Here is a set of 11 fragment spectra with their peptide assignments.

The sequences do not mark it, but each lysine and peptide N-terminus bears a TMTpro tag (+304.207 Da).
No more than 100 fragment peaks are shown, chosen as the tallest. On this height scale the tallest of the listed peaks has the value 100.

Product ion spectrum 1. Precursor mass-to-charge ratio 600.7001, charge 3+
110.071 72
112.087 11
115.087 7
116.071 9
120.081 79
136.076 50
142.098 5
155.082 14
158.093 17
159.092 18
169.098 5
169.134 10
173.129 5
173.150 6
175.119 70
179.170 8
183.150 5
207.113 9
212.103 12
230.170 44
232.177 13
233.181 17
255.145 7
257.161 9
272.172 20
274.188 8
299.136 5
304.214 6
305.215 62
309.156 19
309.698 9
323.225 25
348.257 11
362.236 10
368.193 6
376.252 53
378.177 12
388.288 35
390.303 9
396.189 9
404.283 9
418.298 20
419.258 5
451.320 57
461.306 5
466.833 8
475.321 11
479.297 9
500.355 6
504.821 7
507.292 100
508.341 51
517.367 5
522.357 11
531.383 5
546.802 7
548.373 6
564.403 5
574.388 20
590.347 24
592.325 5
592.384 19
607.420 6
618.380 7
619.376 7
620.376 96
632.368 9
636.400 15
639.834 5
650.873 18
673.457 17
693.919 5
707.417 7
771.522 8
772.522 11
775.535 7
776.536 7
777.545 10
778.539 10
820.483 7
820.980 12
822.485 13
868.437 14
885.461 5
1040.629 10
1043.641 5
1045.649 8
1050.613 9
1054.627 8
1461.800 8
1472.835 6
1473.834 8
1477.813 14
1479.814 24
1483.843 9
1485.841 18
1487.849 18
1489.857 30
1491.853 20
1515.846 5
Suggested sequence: GIDYDKLIVR
Posterior probability: 90%
PTMs: only the fixed ones
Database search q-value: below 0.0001
Identified fragments: imm. R-NH3 (112.087), imm. Y (136.076), y1-NH3 (158.093), y1 (175.119), y2-NH3 (257.161), y2 (274.188), intact tag (305.215), b1 (362.236), y5²⁺ (466.833), b2 (475.321), y4 (500.355), b3 (590.347), b6²⁺ (650.873), b7²⁺ (707.417), b5 (868.437)

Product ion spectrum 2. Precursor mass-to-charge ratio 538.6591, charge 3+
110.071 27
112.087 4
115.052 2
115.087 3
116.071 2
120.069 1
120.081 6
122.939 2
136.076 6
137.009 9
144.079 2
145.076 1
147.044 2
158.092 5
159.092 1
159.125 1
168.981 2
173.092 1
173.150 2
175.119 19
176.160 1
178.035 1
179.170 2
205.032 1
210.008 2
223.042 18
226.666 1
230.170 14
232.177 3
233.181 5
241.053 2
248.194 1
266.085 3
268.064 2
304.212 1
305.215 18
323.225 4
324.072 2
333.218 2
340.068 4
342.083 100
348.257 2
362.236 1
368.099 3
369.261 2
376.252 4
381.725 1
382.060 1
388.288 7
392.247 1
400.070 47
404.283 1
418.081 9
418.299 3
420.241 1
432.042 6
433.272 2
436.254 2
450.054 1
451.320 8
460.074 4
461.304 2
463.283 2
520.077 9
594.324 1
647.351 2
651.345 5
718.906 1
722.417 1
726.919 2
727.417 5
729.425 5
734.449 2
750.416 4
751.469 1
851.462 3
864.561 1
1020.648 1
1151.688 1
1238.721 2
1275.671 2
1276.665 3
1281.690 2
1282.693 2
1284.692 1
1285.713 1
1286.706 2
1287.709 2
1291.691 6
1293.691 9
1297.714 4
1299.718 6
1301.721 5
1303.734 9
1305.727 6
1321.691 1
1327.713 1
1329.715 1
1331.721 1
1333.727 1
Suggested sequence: ASMGVLSGKR
Posterior probability: 90%
PTMs: only the fixed ones
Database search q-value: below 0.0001
Identified fragments: imm. R-NH3 (112.087), y1-NH3 (158.092), y1 (175.119), y2²⁺ (304.212), intact tag (305.215), a1 (348.257), b1 (376.252), b2 (463.283), b3 (594.324), b4 (651.345), a5 (722.417), y4-NH3 (734.449), b5 (750.416), y4 (751.469), y5 (864.561), y7 (1020.648), y8 (1151.688), y9 (1238.721)

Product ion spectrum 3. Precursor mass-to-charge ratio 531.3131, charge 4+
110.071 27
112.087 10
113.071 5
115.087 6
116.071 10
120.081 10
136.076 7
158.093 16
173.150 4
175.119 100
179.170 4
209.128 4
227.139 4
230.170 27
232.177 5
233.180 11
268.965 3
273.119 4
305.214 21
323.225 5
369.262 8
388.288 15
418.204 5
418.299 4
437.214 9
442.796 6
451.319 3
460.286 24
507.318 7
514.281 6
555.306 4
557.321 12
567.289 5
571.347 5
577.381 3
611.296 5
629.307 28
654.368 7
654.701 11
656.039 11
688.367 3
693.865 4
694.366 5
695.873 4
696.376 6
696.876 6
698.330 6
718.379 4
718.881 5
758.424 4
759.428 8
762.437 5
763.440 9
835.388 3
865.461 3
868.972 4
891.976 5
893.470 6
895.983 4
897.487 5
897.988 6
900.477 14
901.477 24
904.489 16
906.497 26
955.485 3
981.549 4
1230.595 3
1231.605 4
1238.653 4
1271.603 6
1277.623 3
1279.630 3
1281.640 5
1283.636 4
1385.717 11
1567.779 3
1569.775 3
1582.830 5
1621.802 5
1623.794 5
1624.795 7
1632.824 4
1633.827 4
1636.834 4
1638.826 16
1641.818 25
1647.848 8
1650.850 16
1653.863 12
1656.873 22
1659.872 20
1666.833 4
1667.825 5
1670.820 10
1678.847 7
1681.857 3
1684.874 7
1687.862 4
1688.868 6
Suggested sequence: KFEQMKQDR
Posterior probability: 99%
PTMs: only the fixed ones
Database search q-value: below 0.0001
Identified fragments: imm. R-NH3 (112.087), imm. F (120.081), y1-NH3 (158.093), y1 (175.119), y2-NH3 (273.119), intact tag (305.214), b1²⁺ (369.262), y3 (418.204), b2²⁺ (442.796), b3²⁺ (507.318), y6²⁺ (555.306), b4²⁺ (571.347), y5 (981.549), y7 (1238.653), y8 (1385.717)

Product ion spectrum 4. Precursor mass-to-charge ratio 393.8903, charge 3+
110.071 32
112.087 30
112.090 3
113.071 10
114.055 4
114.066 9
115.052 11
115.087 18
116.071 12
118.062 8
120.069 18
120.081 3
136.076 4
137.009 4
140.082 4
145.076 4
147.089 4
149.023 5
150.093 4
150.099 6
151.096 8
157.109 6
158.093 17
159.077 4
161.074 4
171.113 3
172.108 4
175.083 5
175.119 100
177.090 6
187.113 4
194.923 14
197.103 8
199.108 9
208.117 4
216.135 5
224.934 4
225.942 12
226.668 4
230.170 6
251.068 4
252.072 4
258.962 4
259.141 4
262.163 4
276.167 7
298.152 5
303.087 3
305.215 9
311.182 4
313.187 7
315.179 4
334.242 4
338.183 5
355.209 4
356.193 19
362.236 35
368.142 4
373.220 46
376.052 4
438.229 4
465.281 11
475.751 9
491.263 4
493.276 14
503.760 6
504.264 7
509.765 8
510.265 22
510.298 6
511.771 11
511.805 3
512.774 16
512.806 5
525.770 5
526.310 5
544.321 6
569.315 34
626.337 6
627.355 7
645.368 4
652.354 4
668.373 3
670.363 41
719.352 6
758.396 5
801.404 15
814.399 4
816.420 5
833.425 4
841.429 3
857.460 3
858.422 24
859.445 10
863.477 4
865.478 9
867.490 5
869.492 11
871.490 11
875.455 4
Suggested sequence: GMTGRPTR
Posterior probability: 99%
PTMs: only the fixed ones
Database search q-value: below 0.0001
Identified fragments: imm. R-NH3 (112.087), y1-H2O (157.109), y1-NH3 (158.093), y1 (175.119), y3²⁺ (187.113), y2-NH3 (259.141), y2 (276.167), intact tag (305.215), internal GRP (311.182), internal TGR (315.179), a1 (334.242), y3-H2O (355.209), y3-NH3 (356.193), b1 (362.236), y3 (373.220), a2 (465.281), b2 (493.276), y5-NH3 (569.315), y6-NH3 (670.363), y7-NH3 (801.404)

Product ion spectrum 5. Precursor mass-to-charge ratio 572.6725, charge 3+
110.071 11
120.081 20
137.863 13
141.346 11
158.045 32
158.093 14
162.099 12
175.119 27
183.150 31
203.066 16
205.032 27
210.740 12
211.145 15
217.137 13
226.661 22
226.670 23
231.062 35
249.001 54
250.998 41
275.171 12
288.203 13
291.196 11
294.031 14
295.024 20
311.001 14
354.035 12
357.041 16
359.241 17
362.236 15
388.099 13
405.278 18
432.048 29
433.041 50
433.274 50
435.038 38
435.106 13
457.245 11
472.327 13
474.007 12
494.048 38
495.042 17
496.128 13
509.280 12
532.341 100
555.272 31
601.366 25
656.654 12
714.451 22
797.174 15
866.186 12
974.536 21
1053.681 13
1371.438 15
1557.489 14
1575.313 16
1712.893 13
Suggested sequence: GAVPLEMLEIALR
Posterior probability: 99%
PTMs: only the fixed ones
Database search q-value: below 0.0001
Identified fragments: y1-NH3 (158.093), y1 (175.119), y2 (288.203), y3 (359.241), b1 (362.236), a2 (405.278), b2 (433.274), y4 (472.327), b3 (532.341), y5 (601.366), y6 (714.451), y8 (974.536)

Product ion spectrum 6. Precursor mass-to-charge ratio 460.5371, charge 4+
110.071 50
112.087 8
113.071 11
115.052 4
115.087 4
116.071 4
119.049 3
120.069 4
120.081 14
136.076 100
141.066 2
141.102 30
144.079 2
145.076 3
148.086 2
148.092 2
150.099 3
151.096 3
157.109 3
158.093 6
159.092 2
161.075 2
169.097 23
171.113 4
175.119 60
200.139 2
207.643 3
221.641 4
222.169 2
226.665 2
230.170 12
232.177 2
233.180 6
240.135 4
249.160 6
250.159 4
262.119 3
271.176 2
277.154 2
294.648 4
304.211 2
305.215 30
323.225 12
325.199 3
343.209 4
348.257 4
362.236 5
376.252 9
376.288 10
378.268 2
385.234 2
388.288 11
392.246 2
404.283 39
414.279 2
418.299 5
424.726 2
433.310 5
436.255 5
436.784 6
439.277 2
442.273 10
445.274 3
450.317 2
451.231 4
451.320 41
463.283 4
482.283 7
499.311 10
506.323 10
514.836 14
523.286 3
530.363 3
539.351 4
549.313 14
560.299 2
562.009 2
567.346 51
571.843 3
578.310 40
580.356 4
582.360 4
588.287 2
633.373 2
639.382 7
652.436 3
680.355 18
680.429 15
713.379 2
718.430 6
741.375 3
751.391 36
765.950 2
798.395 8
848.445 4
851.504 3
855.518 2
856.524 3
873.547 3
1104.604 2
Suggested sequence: VYIMPKPARR
Posterior probability: 99%
PTMs: only the fixed ones
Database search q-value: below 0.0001
Identified fragments: imm. R-NH3 (112.087), imm. Y (136.076), y1-H2O (157.109), y1-NH3 (158.093), y1 (175.119), y4²⁺ (250.159), intact tag (305.215), internal PAR (325.199), a1 (376.288), y3-NH3 (385.234), b1 (404.283), y4-NH3 (482.283), y4 (499.311), y6-NH3²⁺ (506.323), y6²⁺ (514.836), a2 (539.351), b2 (567.346), y7-NH3²⁺ (571.843), y7²⁺ (580.356), a3 (652.436), b3 (680.429), y9²⁺ (718.430)

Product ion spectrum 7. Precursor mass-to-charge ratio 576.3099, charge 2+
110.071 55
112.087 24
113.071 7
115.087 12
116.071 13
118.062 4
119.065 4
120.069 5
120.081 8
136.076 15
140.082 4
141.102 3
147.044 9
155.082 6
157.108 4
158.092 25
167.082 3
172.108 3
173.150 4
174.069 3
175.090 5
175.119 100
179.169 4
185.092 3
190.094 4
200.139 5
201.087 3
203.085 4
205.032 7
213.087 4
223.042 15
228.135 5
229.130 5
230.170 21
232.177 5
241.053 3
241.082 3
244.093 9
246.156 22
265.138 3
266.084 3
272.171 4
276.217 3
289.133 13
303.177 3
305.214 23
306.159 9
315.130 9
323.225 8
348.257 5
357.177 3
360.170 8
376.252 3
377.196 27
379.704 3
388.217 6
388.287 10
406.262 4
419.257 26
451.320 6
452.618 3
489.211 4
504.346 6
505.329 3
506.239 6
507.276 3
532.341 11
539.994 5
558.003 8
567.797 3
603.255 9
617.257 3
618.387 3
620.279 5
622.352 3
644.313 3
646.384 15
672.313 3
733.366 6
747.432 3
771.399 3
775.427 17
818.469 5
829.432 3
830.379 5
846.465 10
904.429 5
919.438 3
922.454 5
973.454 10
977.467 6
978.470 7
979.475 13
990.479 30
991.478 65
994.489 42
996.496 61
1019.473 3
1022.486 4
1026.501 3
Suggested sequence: NINEAMR
Posterior probability: 99%
PTMs: only the fixed ones
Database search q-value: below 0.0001
Identified fragments: imm. R-NH3 (112.087), y1-H2O (157.108), y1-NH3 (158.092), y1 (175.119), y2-NH3 (289.133), intact tag (305.214), y2 (306.159), internal NEA (315.130), internal INE (357.177), y3-NH3 (360.170), y3 (377.196), b1 (419.257), y4-NH3 (489.211), a2 (504.346), y4 (506.239), b2 (532.341), precursor-NH3²⁺ (567.797), y5-NH3 (603.255), a3 (618.387), y5 (620.279), b3 (646.384), y6 (733.366), a4 (747.432), b4 (775.427), a5 (818.469), b5-NH3 (829.432), b5 (846.465)

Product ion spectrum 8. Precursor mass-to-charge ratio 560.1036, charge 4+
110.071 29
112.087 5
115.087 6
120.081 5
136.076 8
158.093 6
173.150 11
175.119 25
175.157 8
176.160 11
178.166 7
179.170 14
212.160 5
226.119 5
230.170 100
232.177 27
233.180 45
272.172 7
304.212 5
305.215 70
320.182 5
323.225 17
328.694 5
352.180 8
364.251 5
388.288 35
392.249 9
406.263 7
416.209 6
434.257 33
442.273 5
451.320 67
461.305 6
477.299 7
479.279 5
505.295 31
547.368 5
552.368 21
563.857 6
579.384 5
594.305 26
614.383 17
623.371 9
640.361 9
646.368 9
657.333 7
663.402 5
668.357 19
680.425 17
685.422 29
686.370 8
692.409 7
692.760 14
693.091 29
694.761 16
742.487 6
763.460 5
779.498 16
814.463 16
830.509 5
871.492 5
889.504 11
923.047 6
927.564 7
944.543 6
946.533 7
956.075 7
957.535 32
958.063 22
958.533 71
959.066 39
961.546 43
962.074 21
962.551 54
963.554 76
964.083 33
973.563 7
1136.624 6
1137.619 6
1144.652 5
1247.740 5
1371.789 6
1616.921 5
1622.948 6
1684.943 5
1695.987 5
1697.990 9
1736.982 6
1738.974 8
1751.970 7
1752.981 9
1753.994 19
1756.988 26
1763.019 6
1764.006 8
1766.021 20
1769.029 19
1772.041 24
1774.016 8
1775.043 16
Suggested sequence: SSDKKVQTK
Posterior probability: 90%
PTMs: only the fixed ones
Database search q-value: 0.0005
Identified fragments: intact tag (305.215), a1 (364.251), b1 (392.249), y1 (451.320), b2 (479.279), b4-NH3²⁺ (505.295), y2 (552.368), b3 (594.305), y3-NH3 (663.402), y3 (680.425), y4 (779.498)

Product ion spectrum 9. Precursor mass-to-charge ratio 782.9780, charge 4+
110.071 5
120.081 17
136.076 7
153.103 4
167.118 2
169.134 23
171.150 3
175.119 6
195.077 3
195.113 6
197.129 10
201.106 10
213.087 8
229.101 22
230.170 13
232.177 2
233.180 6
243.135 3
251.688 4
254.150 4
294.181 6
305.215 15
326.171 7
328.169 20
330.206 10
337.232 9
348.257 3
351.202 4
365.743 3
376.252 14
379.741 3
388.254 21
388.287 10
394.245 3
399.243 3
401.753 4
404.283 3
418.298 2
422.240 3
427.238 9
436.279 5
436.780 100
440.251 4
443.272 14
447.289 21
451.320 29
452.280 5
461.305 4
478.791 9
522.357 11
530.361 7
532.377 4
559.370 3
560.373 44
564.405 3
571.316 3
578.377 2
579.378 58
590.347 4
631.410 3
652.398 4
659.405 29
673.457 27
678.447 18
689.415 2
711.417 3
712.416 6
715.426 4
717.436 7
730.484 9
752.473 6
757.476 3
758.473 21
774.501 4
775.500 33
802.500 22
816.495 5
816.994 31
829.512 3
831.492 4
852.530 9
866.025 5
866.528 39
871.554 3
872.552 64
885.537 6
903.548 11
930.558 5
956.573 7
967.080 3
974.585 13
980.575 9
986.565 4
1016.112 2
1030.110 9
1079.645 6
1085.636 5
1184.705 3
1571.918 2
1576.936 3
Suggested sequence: AAILETAPKEVPMVVVPPVGAK
Posterior probability: 99%
PTMs: only the fixed ones
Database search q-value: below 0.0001
Identified fragments: internal PP-CO (167.118), internal VP-CO (169.134), internal PP (195.113), internal VP (197.129), internal PM-CO (201.106), internal PM (229.101), internal LE (243.135), internal PVG (254.150), internal VPP (294.181), intact tag (305.215), internal EVP (326.171), internal VPM (328.169), a1 (348.257), internal PPVG (351.202), b1 (376.252), y5-NH3²⁺ (379.741), y5²⁺ (388.254), internal PPVGA (422.240), internal VPMV (427.238), y6²⁺ (436.780), b2 (447.289), y1 (451.320), y2 (522.357), internal PK (530.361), a3 (532.377), b3 (560.373), y3 (579.378), internal PKE (659.405), b4 (673.457), y4 (678.447), b9²⁺ (752.473), y5-NH3 (758.473), a5 (774.501), y5 (775.500), b5 (802.500), b10²⁺ (816.994), b11²⁺ (866.528), y6 (872.552), b6-H2O (885.537), b6 (903.548), b7-H2O (956.573), b7 (974.585), b13²⁺ (980.575), internal PKEVPM (986.565), b14²⁺ (1030.110), b15²⁺ (1079.645)

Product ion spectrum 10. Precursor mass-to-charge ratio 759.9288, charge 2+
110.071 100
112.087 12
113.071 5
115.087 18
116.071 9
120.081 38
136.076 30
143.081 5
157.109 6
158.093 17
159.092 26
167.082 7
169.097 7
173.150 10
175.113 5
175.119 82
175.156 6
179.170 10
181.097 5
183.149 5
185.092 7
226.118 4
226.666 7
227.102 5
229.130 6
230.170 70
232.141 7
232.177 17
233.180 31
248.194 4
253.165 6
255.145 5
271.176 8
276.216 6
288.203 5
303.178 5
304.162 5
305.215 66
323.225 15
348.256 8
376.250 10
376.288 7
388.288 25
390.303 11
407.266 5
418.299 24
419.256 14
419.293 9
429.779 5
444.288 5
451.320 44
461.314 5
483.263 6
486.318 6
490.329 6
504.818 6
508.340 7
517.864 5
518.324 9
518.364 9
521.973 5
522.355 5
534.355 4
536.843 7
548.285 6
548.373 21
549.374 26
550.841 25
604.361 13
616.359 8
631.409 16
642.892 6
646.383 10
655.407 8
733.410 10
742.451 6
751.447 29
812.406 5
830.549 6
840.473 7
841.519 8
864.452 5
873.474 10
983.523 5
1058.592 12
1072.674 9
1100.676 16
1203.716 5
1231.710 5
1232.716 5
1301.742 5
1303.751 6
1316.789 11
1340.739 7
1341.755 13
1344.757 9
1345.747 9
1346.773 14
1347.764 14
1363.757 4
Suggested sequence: NVQSMFGK
Posterior probability: 90%
PTMs: only the fixed ones
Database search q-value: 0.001
Identified fragments: imm. F (120.081), intact tag (305.215), b1 (419.256), y1 (451.320), a2 (490.329), y2 (508.340), b2 (518.324), b3 (646.383), y3 (655.407), b4 (733.410), b5 (864.452), y5 (873.474), y6-H2O (983.523)

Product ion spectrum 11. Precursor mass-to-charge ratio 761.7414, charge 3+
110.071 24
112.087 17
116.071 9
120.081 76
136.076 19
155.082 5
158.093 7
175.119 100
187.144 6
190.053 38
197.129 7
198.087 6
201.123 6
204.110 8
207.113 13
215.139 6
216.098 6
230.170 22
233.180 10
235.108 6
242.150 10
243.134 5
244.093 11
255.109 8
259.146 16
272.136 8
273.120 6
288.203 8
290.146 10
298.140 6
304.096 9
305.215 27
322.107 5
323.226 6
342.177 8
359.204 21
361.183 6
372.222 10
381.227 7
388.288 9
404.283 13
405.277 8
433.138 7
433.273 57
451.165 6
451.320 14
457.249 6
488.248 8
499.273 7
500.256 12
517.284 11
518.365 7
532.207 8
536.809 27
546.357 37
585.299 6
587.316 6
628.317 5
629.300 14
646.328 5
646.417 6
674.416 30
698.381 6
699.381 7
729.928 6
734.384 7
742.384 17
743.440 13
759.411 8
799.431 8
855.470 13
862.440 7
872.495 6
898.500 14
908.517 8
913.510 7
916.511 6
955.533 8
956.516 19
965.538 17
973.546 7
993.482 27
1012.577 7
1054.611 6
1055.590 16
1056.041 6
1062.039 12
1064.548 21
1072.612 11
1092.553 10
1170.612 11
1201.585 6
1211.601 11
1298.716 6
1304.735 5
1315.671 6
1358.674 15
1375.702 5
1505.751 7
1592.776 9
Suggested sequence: QLQSFGMDVTLLEARDR
Posterior probability: 99%
PTMs: only the fixed ones
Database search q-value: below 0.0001
Identified fragments: imm. R-NH3 (112.087), imm. F (120.081), y1-NH3 (158.093), y1 (175.119), internal TL-CO (187.144), internal TL-H2O (197.129), internal QS-H2O (198.087), internal VT (201.123), internal SF-CO (207.113), internal TL (215.139), internal QS (216.098), internal SF (235.108), internal LQ (242.150), internal LE (243.134), y4²⁺ (259.146), y2-H2O (272.136), y2-NH3 (273.120), y2 (290.146), internal GMD (304.096), intact tag (305.215), a1 (405.277), b1 (433.273), internal FGMD (451.165), y4-H2O (499.273), y4-NH3 (500.256), y4 (517.284), a2 (518.365), y9²⁺ (536.809), b2 (546.357), y5-H2O (628.317), y5-NH3 (629.300), y5 (646.328), a3 (646.417), b3 (674.416), y6-NH3 (742.384), b4-H2O (743.440), y6 (759.411), y7-NH3 (855.470), y7 (872.495), b5 (908.517), y8-H2O (955.533), y8-NH3 (956.516), b6 (965.538), y8 (973.546), y9-NH3 (1055.590), y9 (1072.612), y10-NH3 (1170.612), b8 (1211.601), y12-NH3 (1358.674), y12 (1375.702), y13-NH3 (1505.751), y14-NH3 (1592.776)

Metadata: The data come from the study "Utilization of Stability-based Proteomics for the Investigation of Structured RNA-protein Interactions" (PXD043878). Source organism: Homo sapiens. Proteins were cut into peptides with trypsin. Tandem mass spectra were obtained on Orbitrap Exploris 480 by means of HCD fragmentation.